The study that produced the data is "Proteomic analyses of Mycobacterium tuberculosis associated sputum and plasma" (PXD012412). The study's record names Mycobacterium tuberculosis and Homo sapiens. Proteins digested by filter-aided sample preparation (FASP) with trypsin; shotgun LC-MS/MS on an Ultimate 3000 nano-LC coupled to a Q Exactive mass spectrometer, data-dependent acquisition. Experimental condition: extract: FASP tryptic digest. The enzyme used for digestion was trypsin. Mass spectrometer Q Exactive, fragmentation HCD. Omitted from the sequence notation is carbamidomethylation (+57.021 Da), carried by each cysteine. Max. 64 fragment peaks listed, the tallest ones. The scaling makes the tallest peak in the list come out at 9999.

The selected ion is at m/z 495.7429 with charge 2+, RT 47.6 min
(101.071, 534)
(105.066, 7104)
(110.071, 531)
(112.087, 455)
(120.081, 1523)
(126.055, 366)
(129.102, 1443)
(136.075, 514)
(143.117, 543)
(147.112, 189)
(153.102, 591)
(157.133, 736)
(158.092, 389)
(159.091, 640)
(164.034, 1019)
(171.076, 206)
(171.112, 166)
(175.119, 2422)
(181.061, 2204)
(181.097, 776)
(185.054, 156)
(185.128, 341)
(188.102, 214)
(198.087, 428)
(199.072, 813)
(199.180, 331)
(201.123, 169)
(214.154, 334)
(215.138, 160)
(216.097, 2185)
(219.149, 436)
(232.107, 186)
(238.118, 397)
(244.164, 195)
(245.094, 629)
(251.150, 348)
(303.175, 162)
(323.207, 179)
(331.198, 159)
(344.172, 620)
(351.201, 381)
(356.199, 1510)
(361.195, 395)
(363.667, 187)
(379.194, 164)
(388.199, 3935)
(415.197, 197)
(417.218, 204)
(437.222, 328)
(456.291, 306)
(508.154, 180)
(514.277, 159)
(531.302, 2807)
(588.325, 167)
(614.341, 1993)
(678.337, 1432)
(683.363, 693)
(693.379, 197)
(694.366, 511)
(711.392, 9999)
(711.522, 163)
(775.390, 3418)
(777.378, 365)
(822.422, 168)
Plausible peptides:
1. SQPM(+15.99)GLWR (99%)
Formula: C43H67N13O12S
Mass error: -4.1 ppm
Explained intensity: 57%
Cleavages seen: 5 of 7
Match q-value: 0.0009
Source protein: Zinc-alpha-2-glycoprotein (AZGP1, P25311)
Position in protein: 68-75
Neutral mass: 989.471 Da
Order not fixed by the main ion series: S1-Q2, G5-L6
Peaks accounted for: immonium Q = 101.071; immonium R-NH3 = 112.087; y1-NH3 = 158.092; immonium W = 159.091; y1 = 175.119; a2 = 188.102; b2-H2O = 198.087; b2-NH3 = 199.072; b2 = 216.097; y2-NH3 = 344.172; y6-CH4SO++ = 356.199; y2 = 361.195; y6++ = 388.199; int(PM(+15.99)GL) = 415.197; y4-NH3 = 514.277; y4 = 531.302; y5-CH4SO = 614.341; y5 = 678.337; y6-CH4SO = 711.392; y6 = 775.390